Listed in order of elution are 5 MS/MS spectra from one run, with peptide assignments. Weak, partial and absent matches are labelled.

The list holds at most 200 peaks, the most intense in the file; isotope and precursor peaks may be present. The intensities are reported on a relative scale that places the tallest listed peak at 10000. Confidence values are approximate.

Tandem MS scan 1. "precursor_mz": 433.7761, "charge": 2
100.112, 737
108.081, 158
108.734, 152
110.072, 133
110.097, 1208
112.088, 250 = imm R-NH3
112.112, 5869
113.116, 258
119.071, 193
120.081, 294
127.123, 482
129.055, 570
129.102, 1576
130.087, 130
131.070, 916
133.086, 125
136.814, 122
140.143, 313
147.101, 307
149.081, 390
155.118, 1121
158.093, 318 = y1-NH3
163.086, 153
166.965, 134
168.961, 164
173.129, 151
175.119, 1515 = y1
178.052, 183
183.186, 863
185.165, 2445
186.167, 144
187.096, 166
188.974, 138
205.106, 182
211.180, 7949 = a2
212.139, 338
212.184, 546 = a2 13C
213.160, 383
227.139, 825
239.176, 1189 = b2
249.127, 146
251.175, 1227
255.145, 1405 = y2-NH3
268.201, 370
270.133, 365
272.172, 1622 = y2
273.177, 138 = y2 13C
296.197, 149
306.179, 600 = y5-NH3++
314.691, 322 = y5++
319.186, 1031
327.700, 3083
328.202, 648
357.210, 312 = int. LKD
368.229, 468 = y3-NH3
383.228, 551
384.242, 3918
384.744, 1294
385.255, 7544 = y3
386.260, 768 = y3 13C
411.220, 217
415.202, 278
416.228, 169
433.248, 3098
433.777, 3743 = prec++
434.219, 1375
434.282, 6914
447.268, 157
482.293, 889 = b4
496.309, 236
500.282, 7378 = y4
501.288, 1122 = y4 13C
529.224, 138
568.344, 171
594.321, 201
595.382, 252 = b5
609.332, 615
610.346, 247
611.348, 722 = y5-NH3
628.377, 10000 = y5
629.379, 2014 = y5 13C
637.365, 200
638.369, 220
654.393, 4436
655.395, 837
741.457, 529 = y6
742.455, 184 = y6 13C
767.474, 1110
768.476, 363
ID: [Delta:H(2)C(2)]-VLKDLPR
Probability: 0.60
Other possibilities: other (prob. 0.40)
Neutral mass: 865.538 Da

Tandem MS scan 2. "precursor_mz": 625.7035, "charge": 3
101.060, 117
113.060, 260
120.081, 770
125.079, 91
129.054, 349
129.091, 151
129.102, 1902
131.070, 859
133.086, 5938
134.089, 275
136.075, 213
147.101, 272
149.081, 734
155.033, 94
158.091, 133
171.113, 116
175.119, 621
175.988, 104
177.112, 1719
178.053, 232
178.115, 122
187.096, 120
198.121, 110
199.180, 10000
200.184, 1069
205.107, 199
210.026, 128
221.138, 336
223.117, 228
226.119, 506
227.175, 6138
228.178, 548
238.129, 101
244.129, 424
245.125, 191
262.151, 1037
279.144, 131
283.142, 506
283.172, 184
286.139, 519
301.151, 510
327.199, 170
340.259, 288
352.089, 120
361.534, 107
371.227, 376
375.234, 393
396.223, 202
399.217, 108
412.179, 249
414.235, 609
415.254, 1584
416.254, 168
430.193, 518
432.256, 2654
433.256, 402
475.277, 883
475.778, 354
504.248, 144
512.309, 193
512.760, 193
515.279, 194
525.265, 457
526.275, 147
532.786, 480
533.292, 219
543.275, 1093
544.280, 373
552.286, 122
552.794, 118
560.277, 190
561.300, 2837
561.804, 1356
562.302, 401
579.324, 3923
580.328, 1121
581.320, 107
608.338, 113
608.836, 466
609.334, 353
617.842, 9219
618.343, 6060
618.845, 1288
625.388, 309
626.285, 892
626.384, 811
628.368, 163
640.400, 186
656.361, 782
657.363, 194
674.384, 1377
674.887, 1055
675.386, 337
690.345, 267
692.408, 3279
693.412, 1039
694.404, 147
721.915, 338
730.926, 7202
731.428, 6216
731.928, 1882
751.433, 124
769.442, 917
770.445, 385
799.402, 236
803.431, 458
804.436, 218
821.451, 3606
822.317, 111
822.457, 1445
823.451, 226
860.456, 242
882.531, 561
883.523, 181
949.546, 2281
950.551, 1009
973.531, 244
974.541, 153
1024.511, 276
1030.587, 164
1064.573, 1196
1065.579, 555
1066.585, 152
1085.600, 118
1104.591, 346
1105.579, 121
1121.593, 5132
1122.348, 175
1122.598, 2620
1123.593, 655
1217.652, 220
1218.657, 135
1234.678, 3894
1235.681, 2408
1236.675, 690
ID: unidentified
Neutral mass: 1874.089 Da

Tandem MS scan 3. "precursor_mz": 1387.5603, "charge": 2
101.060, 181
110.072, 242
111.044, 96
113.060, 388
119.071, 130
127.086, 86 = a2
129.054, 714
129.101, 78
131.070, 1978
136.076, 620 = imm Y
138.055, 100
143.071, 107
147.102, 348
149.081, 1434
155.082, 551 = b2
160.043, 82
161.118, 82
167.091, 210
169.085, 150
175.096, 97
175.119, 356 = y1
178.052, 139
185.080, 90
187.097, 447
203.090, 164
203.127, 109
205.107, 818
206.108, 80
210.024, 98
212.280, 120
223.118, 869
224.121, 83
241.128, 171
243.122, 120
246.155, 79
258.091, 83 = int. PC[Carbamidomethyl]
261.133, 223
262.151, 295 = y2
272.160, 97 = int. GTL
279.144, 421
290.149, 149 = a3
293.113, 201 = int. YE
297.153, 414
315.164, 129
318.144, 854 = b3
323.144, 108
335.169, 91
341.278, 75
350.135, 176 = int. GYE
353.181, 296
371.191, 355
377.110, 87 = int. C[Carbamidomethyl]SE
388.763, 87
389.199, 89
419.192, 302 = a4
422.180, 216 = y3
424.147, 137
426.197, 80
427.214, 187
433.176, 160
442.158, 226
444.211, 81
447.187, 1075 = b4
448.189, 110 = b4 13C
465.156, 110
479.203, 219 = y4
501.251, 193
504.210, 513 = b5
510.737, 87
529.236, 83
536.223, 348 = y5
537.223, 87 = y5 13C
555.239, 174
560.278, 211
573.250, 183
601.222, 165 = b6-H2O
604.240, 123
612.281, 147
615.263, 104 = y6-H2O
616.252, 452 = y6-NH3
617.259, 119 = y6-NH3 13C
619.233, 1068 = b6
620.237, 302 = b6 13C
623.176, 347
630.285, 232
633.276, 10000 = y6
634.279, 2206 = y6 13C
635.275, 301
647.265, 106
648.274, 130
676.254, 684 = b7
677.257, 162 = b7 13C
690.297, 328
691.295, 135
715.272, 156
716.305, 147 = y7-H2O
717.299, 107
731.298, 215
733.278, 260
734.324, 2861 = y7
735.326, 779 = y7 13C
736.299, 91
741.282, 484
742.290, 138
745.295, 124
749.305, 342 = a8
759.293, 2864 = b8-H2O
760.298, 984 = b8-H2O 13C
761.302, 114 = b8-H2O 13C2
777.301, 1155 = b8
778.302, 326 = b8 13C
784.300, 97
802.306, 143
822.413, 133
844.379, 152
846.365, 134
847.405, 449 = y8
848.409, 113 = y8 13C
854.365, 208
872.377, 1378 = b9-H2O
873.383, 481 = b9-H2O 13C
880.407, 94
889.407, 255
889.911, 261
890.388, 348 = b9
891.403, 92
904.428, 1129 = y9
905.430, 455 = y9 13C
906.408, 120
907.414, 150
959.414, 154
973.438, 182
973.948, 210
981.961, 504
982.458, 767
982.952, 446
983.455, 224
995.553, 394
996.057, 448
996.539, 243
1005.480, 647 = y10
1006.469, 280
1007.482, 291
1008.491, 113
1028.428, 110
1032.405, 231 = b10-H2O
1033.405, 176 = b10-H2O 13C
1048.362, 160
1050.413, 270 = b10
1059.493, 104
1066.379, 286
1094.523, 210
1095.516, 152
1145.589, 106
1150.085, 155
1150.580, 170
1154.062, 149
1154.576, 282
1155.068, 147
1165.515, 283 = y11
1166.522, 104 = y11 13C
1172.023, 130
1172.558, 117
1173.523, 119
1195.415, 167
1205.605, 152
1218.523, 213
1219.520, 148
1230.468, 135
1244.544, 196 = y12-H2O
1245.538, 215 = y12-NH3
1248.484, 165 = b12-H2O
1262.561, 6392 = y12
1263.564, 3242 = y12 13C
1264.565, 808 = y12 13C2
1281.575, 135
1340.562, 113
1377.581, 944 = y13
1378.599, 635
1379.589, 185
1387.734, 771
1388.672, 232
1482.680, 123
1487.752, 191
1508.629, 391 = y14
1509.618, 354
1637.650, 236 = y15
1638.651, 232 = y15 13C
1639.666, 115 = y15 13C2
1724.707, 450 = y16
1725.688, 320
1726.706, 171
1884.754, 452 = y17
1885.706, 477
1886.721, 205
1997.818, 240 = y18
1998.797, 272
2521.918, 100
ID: [Delta:H(2)C(2)]-AGYEGDGTLC[Carbamidomethyl]SEMDPC[Carbamidomethyl]TGLTPGGC[Carbamidomethyl]SR
Probability: 0.90
Other possibilities: nothing close
Intensity explained: 62% | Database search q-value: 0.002 | Neutral mass: 2773.106 Da

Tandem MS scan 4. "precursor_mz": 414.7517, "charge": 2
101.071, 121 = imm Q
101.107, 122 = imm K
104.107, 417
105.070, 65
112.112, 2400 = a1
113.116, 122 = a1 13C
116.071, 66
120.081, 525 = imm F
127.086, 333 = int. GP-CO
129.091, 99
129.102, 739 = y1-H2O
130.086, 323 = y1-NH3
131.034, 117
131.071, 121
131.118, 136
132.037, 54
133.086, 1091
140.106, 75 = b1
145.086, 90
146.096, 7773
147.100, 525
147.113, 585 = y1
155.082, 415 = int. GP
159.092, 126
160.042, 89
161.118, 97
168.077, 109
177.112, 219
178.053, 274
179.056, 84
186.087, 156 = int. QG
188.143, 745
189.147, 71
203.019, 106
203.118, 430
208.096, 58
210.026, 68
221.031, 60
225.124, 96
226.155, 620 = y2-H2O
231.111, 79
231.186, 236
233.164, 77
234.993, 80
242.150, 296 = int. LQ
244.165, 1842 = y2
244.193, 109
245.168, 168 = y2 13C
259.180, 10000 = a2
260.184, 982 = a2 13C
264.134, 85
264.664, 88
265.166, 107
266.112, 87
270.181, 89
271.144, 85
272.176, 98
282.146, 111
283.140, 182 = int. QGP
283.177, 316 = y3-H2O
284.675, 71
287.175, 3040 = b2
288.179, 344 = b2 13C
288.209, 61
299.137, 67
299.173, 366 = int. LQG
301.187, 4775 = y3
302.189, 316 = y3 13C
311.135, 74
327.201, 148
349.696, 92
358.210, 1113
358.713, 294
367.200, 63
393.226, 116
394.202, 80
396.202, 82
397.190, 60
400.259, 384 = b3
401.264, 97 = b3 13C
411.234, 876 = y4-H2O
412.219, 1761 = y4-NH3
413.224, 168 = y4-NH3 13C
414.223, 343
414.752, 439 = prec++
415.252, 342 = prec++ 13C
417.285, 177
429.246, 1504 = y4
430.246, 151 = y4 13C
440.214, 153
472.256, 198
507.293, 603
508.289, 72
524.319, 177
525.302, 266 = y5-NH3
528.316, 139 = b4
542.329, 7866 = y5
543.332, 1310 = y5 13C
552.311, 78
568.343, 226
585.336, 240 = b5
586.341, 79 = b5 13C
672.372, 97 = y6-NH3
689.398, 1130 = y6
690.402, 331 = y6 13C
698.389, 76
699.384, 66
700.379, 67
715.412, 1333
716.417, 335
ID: [Delta:H(2)C(2)]-LFLQGPK
Probability: 0.55
Other possibilities: other (prob. 0.45)
Neutral mass: 827.489 Da

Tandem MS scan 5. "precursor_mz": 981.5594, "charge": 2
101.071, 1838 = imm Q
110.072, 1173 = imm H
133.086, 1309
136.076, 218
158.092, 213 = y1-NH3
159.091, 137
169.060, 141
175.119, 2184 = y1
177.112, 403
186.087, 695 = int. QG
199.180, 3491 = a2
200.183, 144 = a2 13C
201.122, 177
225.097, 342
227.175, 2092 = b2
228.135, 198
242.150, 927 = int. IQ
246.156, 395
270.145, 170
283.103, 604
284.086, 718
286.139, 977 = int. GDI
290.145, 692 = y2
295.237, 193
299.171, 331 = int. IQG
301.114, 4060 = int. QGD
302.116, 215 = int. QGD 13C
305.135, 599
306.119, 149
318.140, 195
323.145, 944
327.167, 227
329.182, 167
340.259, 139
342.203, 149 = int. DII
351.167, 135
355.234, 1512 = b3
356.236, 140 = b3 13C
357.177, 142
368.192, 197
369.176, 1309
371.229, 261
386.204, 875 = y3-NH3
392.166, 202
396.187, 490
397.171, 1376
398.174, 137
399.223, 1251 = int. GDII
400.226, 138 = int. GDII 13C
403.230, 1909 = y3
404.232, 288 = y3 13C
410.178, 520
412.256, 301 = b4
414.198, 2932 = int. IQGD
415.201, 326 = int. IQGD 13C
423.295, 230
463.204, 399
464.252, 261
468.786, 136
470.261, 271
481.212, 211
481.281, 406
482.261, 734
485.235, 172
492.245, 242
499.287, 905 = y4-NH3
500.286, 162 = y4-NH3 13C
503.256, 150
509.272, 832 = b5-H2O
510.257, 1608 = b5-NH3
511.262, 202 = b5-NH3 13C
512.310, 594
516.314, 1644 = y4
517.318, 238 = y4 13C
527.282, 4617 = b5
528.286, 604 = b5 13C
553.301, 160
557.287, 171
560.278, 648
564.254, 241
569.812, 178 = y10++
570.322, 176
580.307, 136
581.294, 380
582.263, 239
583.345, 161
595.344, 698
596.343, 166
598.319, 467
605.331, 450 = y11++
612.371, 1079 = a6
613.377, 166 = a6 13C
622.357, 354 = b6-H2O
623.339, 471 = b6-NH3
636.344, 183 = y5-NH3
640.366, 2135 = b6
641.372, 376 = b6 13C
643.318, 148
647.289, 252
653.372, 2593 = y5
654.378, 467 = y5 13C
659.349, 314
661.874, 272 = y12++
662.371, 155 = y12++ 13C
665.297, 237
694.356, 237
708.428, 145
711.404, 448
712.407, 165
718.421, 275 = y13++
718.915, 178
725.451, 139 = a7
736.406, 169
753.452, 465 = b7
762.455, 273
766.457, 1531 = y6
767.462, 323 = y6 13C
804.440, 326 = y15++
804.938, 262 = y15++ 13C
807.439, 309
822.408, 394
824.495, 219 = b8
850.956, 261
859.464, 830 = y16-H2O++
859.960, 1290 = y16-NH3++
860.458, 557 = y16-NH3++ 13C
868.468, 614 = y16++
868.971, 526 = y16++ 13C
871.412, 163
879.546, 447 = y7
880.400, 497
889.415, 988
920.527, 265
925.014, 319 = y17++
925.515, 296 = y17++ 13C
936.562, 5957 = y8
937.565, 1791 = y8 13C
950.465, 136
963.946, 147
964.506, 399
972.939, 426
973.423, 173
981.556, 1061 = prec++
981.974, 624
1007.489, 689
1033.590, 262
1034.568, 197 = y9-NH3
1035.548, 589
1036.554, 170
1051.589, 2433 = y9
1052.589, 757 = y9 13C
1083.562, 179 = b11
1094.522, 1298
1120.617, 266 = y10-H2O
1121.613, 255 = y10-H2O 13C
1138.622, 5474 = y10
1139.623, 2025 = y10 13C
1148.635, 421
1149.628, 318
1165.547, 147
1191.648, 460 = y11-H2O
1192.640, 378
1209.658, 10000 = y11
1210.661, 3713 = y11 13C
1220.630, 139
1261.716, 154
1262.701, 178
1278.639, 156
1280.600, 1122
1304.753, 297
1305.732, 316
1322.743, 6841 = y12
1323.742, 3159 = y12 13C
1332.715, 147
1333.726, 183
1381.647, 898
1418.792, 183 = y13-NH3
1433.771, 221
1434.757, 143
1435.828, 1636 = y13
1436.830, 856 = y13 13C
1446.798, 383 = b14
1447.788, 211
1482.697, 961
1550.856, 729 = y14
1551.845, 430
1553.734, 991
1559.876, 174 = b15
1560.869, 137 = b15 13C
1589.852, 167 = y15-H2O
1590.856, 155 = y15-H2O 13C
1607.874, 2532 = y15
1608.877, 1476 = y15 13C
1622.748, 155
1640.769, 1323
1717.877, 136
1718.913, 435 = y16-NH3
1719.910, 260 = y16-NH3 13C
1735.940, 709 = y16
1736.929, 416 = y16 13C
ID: IIQGDIIASN[Deamidated]GLLHILDR
Probability: 0.99
Other possibilities: nothing close
Elemental formula: C87H148N24O27 | Intensity explained: 74% | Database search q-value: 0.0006 | Neutral mass: 1961.104 Da

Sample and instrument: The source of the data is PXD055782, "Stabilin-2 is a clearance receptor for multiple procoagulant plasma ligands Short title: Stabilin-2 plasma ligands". Sample source (organism): Homo sapiens. Sample conditions: material: cultured cells incubated with human plasma; treatment: human plasma and biotin (TurboID proximity labeling); extract: streptavidin pull-down of biotinylated proteins. Digestion enzyme: trypsin. Acquisition details: instrument Q Exactive, fragmentation HCD.